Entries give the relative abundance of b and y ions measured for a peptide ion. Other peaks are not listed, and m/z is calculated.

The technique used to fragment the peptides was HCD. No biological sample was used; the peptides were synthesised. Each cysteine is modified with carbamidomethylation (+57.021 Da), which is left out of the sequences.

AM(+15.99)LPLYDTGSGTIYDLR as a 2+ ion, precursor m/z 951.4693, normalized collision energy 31
175.119 9 y1+
219.080 100 b2+
288.203 86 y2+
332.164 24 b3+
403.230 7 y3+
429.217 6 b4+
542.301 5 b5+
566.293 11 y4+
679.377 6 y5+
680.823 1 y12++
705.364 4 b6+
780.425 4 y6+
785.891 19 y14++
820.391 1 b7+
837.446 14 y7+
842.433 9 y15++
924.479 11 y8+
981.500 33 y9+
1082.548 45 y10+
1197.575 52 y11+
1360.638 46 y12+
1473.722 12 y13+
1570.775 58 y14+
1683.859 4 y15+

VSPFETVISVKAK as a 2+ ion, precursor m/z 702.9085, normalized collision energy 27
147.113 2 y1+
187.108 4 b2+
218.150 2 y2+
284.160 1 b3+
346.245 2 y3+
431.229 1 b4+
445.313 1 y4+
487.798 1 y9++
532.345 5 y5+
560.271 1 b5+
561.332 2 y10++
609.858 100 y11++
645.429 8 y6+
653.374 18 y12++
661.319 1 b6+
744.498 4 y7+
760.388 1 b7+
845.545 8 y8+
873.472 1 b8+
960.504 1 b9+
974.588 10 y9+
1121.656 4 y10+
1218.709 7 y11+
1258.704 1 b12+
1305.741 1 y12+

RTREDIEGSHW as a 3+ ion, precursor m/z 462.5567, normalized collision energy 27
205.097 22 y1+
207.632 1 b3++
258.156 1 b2+
272.154 1 b4++
329.667 32 b5++
342.156 5 y2+
386.209 1 b6++
429.188 1 y3+
450.730 6 b7++
479.241 5 b8++
486.210 4 y4+
522.757 50 b9++
591.286 100 b10++
615.252 3 y5+
658.327 2 b5+
728.336 9 y6+
843.363 1 y7+
900.453 1 b7+
1044.507 1 b9+

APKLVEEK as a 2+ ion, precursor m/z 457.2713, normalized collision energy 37
147.113 83 y1+
169.097 56 b2+
276.155 42 y2+
373.226 35 y6++
405.198 32 y3+
421.753 87 y7++
504.266 42 y4+
617.350 99 y5+
745.445 100 y6+

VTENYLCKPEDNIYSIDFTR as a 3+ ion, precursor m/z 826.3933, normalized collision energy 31
175.119 8 y1+
201.123 20 b2+
276.167 4 y2+
330.166 2 b3+
423.235 34 y3+
444.209 6 b4+
451.224 2 y7++
538.262 21 y4+
607.272 8 b5+
622.301 1 y10++
651.346 19 y5+
675.306 5 b11++
720.356 5 b6+
732.327 3 b12++
735.349 5 y12++
738.378 61 y6+
788.869 3 b13++
799.396 13 y13++
870.401 2 b14++
879.412 8 y14++
901.441 100 y7+
935.954 10 y15++
970.459 2 b16++
1008.482 2 b8+
1014.525 10 y8+
1017.485 7 y16++
1074.507 7 y17++
1128.568 12 y9+
1139.028 8 y18++
1189.552 6 y19++
1243.595 6 y10+
1349.604 2 b11+
1372.638 3 y11+
1463.647 5 b12+
1469.691 58 y12+
1597.786 4 y13+
1757.816 2 y14+

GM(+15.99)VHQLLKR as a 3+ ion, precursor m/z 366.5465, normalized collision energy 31
175.119 37 y1+
205.064 14 b2+
265.195 3 y4++
303.214 29 y2+
397.753 100 y6++
416.298 35 y3+
447.288 42 y7++
520.805 6 y8++
529.382 34 y4+
657.441 52 y5+

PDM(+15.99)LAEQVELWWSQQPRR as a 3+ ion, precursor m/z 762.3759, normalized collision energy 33
175.119 17 y1+
213.087 26 b2+
360.122 42 b3+
473.206 13 b4+
479.254 6 y7++
572.294 8 y8++
628.836 13 y9++
693.357 14 y10++
742.891 18 y11++
771.422 5 y6+
806.921 25 y12++
871.442 68 y13++
906.961 100 y14++
963.503 43 y15++
1037.020 14 y16++
1094.534 28 y17++